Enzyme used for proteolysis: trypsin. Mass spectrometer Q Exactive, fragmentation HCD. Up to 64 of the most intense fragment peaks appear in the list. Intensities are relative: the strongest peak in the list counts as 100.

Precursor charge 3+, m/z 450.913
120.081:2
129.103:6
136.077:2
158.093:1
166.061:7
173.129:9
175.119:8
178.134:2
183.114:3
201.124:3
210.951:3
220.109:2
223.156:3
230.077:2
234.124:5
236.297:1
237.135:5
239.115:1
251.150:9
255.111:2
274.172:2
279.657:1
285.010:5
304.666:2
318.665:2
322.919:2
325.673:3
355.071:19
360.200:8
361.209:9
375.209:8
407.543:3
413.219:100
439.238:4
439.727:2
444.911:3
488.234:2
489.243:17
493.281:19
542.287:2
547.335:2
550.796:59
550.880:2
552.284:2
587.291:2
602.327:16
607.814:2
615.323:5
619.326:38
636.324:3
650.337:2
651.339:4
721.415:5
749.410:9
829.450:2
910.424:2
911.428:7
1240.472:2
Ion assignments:
mz,ion
175.119,y1
360.200,y3
489.243,y4
602.327,y5
829.450,y8
493.281,y9²⁺
550.796,y10²⁺
619.326,y11²⁺
413.219,y11³⁺
251.150,b2
650.337,b6
325.673,b6²⁺
749.410,b7
375.209,b7²⁺
158.093,y1-NH3
542.287,y10-NH3²⁺
223.156,a2
721.415,a7
444.911,precursor-H2O³⁺
Putative peptide: LHDRAGVLENAR (prob. 0.99)
Modified residues: none
Calculated monoisotopic mass: 1349.7164 Da
Explained intensity: 69%
Observed mass: 1349.717 Da
Order not shown by the fragments: A5-G6, N10-A11